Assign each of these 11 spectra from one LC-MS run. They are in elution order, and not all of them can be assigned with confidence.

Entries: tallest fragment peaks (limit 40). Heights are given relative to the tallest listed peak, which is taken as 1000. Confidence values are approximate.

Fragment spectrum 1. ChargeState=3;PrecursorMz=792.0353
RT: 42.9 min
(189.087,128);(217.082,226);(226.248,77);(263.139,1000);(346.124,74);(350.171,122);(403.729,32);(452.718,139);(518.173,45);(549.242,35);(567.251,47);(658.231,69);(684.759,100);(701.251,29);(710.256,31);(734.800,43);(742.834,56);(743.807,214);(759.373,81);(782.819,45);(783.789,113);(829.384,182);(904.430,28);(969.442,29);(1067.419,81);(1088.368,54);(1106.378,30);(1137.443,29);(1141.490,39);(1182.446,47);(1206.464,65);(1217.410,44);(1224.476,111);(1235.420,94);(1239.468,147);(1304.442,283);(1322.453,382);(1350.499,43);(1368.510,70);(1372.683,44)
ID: S(+79.97)YTKPLQAAANSGTPPET(+79.97)PKR
Posterior probability: 40%
Lower-ranked matches: SYT(+79.97)KPLQAAANSGTPPET(+79.97)PKR (prob. 5%); SYTKPLQAAANSGT(+79.97)PPET(+79.97)PKR (prob. 5%)
Same sequence; the site is what is uncertain.
Ions assigned under the best match: 904.430: y7, 452.718: y7^2, 969.442: b8, 403.729: y7-H3PO4^2, 1372.683: b14-H3PO4, 759.373: precursor-H3PO4^3

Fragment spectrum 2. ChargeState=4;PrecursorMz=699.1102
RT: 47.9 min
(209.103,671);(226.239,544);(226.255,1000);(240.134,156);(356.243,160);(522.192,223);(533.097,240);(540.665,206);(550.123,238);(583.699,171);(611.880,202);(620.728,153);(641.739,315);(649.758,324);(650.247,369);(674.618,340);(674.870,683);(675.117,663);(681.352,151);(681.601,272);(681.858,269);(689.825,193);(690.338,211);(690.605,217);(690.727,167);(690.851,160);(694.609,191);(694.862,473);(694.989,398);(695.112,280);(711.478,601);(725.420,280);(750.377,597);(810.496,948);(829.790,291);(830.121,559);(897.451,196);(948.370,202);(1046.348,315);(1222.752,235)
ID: AHDS(+79.97)EPEAEKPTAKPAGTGKPLIAAVK
Posterior probability: 60%
Ions assigned: 711.478: y7, 356.243: y7^2, 1222.752: y13, 611.880: y13^2, 810.496: y17^2, 540.665: y17^3, 725.420: y22^3, 681.352: y26^4, 209.103: b2, 1046.348: b9, 694.989: b20^3, 522.192: b5-H3PO4, 948.370: b9-H3PO4, 674.618: precursor-H3PO4^4, 694.609: precursor-H2O^4, 674.870: precursor-H3PO4^4 isotope, 675.117: precursor-H3PO4^4 2nd isotope, 681.601: y26^4 isotope, 681.858: y26^4 2nd isotope, 694.862: precursor-H2O^4 isotope, 695.112: precursor-H2O^4 2nd isotope

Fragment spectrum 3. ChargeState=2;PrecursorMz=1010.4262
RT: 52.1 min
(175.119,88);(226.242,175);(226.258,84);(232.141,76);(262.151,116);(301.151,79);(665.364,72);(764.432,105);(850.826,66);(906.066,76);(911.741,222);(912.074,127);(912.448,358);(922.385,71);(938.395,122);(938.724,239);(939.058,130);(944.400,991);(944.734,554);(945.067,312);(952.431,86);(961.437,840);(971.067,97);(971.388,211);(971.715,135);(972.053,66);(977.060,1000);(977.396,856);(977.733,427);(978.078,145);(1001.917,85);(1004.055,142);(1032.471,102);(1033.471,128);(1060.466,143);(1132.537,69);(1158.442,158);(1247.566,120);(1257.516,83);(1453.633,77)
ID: NSVVS(+79.97)PVVGAGGDS(+79.97)SKEDR
Posterior probability: 40%
Lower-ranked matches: NSVVS(+79.97)PVVGAGGDSS(+79.97)KEDR (prob. 30%); NS(+79.97)VVSPVVGAGGDS(+79.97)SKEDR (prob. 10%); NS(+79.97)VVSPVVGAGGDSS(+79.97)KEDR (prob. 5%)
Same sequence; the site is what is uncertain.
Ions assigned under the best match: 175.119: y1, 1158.442: y11, 1257.516: y12, 1453.633: y14, 301.151: b3, 1060.466: y11-H3PO4, 944.400: y18-H2O^2, 665.364: b7-H3PO4, 764.432: b8-H3PO4, 961.437: precursor-H3PO4^2, 1001.917: precursor-NH3^2

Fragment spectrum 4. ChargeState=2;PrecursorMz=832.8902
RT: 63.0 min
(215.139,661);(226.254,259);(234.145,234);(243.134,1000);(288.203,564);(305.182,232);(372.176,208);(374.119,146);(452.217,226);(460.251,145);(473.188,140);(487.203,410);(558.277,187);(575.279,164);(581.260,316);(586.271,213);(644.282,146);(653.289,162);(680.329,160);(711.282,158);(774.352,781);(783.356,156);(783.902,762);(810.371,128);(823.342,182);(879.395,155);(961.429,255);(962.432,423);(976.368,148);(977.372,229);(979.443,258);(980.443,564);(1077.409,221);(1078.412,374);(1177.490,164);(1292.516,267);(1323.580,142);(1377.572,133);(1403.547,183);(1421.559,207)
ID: FLTQS(+79.97)GTFKDGDLR
Posterior probability: 40%
Lower-ranked matches: FLT(+79.97)QSGTFKDGDLR (prob. 10%); FLTQSGT(+79.97)FKDGDLR (prob. 10%)
Same sequence; the site is what is uncertain.
Ions assigned under the best match: 288.203: y2, 460.251: y4, 575.279: y5, 1377.572: b12, 783.902: precursor-H3PO4^2

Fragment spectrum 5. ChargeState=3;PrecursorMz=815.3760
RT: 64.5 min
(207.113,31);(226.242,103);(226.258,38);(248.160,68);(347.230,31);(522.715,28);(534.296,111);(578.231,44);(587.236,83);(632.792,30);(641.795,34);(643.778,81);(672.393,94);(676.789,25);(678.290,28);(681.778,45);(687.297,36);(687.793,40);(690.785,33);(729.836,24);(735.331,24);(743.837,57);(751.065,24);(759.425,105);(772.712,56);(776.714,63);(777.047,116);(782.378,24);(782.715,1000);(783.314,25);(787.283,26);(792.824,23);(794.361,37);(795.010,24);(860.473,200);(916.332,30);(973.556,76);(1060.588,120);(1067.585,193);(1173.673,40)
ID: S(+79.97)SDDERDEKELSLTSPEVVTK
Posterior probability: 55%
Lower-ranked matches: SS(+79.97)DDERDEKELSLTSPEVVTK (prob. 40%)
Same sequence; the site is what is uncertain.
From protein: ERBB-3 BINDING PROTEIN 1 (EBP1, Q96327); Residues: 2-22
Ions assigned under the best match: 248.160: y2, 347.230: y3, 672.393: y6, 759.425: y7, 860.473: y8, 973.556: y9, 1060.588: y10, 1173.673: y11, 792.824: b13^2, 787.283: b7-H3PO4, 916.332: b8-H3PO4, 522.715: b9-H3PO4^2, 587.236: b10-H3PO4^2, 643.778: b11-H3PO4^2, 687.297: b12-H3PO4^2, 743.837: b13-H3PO4^2, 794.361: b14-H3PO4^2, 782.715: precursor-H3PO4^3, 687.793: b12-H3PO4^2 isotope

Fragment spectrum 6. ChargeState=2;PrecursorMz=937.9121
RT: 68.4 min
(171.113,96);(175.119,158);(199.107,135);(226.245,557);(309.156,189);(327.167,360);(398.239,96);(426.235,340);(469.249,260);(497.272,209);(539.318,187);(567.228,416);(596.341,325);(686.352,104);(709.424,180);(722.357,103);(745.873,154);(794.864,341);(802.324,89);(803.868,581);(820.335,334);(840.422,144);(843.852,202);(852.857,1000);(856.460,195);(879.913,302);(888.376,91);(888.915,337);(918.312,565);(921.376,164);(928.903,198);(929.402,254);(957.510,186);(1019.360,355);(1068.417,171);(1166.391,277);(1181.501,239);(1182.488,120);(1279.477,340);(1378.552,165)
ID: VAPTQVLM(+15.99)TPSS(+79.97)PQS(+79.97)R
Posterior probability: 90%
Lower-ranked matches: VAPTQVLM(+15.99)TPS(+79.97)SPQS(+79.97)R (prob. 10%)
Same sequence; the site is what is uncertain.
Mods: oxidation on M8, phosphorylation on S12 and phosphorylation on S15; Intensity explained: 82%
Ions assigned under the best match: 175.119: y1, 567.228: y4, 918.312: y7, 1019.360: y8, 1166.391: y9, 1279.477: y10, 1378.552: y11, 852.857: y14^2, 888.376: y15^2, 171.113: b2, 497.272: b5, 596.341: b6, 709.424: b7, 856.460: b8, 957.510: b9, 469.249: y4-H3PO4, 820.335: y7-H3PO4, 921.376: y8-H3PO4, 1068.417: y9-H3PO4, 1181.501: y10-H3PO4, 803.868: y14-H3PO4^2, 843.852: y14-H2O^2, 888.915: precursor-H3PO4^2, 928.903: precursor-H2O^2, 929.402: precursor-NH3^2, 199.107: internal PT, 309.156: internal PTQ-H2O, 327.167: internal PTQ, 426.235: internal PTQV, 539.318: internal PTQVL, 686.352: internal PTQVLM(+15.99)

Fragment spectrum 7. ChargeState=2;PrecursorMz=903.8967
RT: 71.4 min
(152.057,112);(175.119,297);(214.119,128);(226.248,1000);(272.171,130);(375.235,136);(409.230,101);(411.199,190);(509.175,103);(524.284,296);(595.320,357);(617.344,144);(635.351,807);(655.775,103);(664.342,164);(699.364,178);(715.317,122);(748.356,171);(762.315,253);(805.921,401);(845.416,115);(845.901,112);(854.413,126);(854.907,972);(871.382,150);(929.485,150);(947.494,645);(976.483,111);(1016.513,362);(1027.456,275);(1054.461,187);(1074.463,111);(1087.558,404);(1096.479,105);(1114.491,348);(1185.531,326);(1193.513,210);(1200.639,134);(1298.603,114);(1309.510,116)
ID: VNS(+79.97)QLAS(+79.97)PSQPYSLR
Posterior probability: 85%
Lower-ranked matches: VNS(+79.97)QLASPS(+79.97)QPYSLR (prob. 15%)
Same sequence; the site is what is uncertain.
Mods: phosphorylation on S3 and phosphorylation on S7; Intensity explained: 64%
Ions assigned under the best match: 175.119: y1, 375.235: y3, 635.351: y5, 947.494: y8, 1114.491: y9, 1185.531: y10, 1298.603: y11, 214.119: b2, 509.175: b4, 617.344: y5-H2O, 929.485: y8-H2O, 1016.513: y9-H3PO4, 1096.479: y9-H2O, 1087.558: y10-H3PO4, 1200.639: y11-H3PO4, 748.356: y13-H3PO4^2, 411.199: b4-H3PO4, 524.284: b5-H3PO4, 595.320: b6-H3PO4, 762.315: b7-H3PO4, 1074.463: b10-H3PO4, 854.907: precursor-H3PO4^2

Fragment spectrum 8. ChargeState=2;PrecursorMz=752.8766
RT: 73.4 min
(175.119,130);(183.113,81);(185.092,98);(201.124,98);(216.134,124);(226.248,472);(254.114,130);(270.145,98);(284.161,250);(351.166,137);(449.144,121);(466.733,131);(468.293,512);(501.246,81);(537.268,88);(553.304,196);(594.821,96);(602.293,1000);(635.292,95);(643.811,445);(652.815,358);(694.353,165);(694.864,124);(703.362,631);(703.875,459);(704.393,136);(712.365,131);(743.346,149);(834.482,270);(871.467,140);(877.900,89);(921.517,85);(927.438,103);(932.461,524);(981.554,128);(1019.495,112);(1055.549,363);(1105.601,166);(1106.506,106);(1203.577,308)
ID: ISTPSSPSLS(+79.97)PPVR
Posterior probability: 98%
Mods: phosphorylation on S10; Intensity explained: 55%
Ions assigned: 175.119: y1, 468.293: y4, 635.292: y5, 932.461: y8, 466.733: y8^2, 1019.495: y9, 1203.577: y11, 602.293: y11^2, 652.815: y12^2, 201.124: b2, 834.482: y8-H3PO4, 921.517: y9-H3PO4, 501.246: y9-H2O^2, 1105.601: y11-H3PO4, 553.304: y11-H3PO4^2, 643.811: y12-H2O^2, 183.113: b2-H2O, 284.161: b3-H2O, 185.092: internal PS

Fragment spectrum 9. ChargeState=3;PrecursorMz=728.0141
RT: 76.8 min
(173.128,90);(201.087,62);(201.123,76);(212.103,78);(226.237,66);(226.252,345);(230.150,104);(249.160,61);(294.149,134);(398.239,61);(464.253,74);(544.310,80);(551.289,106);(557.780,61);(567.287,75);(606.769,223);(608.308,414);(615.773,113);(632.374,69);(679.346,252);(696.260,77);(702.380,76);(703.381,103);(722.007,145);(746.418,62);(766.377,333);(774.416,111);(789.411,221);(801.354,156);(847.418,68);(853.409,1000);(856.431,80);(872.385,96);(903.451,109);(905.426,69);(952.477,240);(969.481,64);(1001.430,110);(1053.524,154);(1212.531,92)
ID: TKS(+79.97)VYAAAEQTVSSAGSAVM(+15.99)K
Posterior probability: 85%
Mods: phosphorylation on S3 and oxidation on M20; Intensity explained: 80%
Ions assigned: 294.149: y2, 464.253: y4, 551.289: y5, 608.308: y6, 679.346: y7, 766.377: y8, 853.409: y9, 952.477: y10, 1053.524: y11, 230.150: b2, 801.354: b7, 872.385: b8, 1001.430: b9, 615.773: b11^2, 544.310: y6-CH4SO, 702.380: y8-CH4SO, 789.411: y9-CH4SO, 398.239: b4-H3PO4, 703.381: b7-H3PO4, 774.416: b8-H3PO4, 903.451: b9-H3PO4, 1212.531: b11-H2O, 606.769: b11-H2O^2, 722.007: precursor-H2O^3, 173.128: internal TV-CO, 201.087: internal AE, 201.123: internal TV

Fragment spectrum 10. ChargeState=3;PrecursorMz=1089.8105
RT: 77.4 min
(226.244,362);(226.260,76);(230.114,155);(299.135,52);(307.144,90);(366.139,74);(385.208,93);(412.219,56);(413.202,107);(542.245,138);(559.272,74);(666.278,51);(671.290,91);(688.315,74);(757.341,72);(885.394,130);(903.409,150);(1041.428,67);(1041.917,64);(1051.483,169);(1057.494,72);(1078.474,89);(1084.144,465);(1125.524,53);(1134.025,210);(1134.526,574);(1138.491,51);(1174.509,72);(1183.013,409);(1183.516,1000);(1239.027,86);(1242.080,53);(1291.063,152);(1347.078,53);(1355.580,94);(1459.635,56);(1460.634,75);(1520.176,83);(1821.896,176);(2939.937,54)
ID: QTSLEESQPPLSSSVAS(+79.97)PSHC(+57.02)LAQTEEC(+57.02)K
Posterior probability: 65%
Lower-ranked matches: QTSLEESQPPLSSS(+79.97)VASPSHC(+57.02)LAQTEEC(+57.02)K (prob. 10%); QTSLEESQPPLSS(+79.97)SVASPSHC(+57.02)LAQTEEC(+57.02)K (prob. 5%); QTSLEESQPPLS(+79.97)SSVASPSHC(+57.02)LAQTEEC(+57.02)K (prob. 5%)
Same sequence; the site is what is uncertain.
Ions assigned under the best match: 307.144: y2, 666.278: y5, 1138.491: y9, 1459.635: y12, 1183.013: y21^2, 230.114: b2, 559.272: b5, 688.315: b6, 903.409: b8, 1134.025: y21-H3PO4^2, 1174.509: y21-NH3^2, 299.135: b3-H2O, 412.219: b4-H2O, 413.202: b4-NH3, 542.245: b5-NH3, 671.290: b6-NH3, 757.341: b7-H2O, 885.394: b8-H2O, 1084.144: precursor-NH3^3, 385.208: internal PLSS, 1183.516: y21^2 isotope, 1460.634: y12 isotope

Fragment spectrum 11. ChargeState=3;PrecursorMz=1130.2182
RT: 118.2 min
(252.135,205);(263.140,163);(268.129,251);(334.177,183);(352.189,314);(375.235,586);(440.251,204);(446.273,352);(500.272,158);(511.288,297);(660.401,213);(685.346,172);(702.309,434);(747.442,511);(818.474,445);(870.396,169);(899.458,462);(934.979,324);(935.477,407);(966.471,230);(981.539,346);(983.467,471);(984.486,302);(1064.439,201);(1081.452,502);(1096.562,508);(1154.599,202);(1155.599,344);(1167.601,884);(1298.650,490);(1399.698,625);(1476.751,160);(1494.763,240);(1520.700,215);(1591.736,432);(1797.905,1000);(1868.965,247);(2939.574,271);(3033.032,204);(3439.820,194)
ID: SVS(+79.97)PTSNSQLPATAVAPSTLTMADYASTLASLR
Posterior probability: 40%
Lower-ranked matches: SVSPTSNS(+79.97)QLPATAVAPSTLTMADYASTLASLR (prob. 15%); S(+79.97)VSPTSNSQLPATAVAPSTLTMADYASTLASLR (prob. 15%); SVSPTS(+79.97)NSQLPATAVAPSTLTMADYASTLASLR (prob. 10%)
Same sequence; the site is what is uncertain.
From protein: SWR1-complex protein 4 (SWC4, Q8VZL6); Residues: 267-299
Ions assigned under the best match: 375.235: y3, 446.273: y4, 660.401: y6, 747.442: y7, 818.474: y8, 981.539: y9, 1096.562: y10, 1167.601: y11, 1298.650: y12, 1399.698: y13, 1797.905: y17, 899.458: y17^2, 1868.965: y18, 934.979: y18^2, 1154.599: y23^2, 1081.452: b10, 1520.700: b15, 1591.736: b16, 1494.763: y14-H2O, 870.396: b9-H3PO4, 1064.439: b10-NH3, 440.251: internal PATAV, 500.272: internal PSTLT, 511.288: internal PATAVA, 935.477: y18^2 isotope

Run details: organism=Arabidopsis thaliana. Recorded for this sample: strain: Col-0; genotype: wild type; material: root; treatment: abscisic acid (ABA); dose: 50 µM; time: 0 min; extract: phosphopeptide enrichment (HAMMOC). Proteins were subjected to digestion with trypsin. Run on Q Exactive, fragmented with HCD.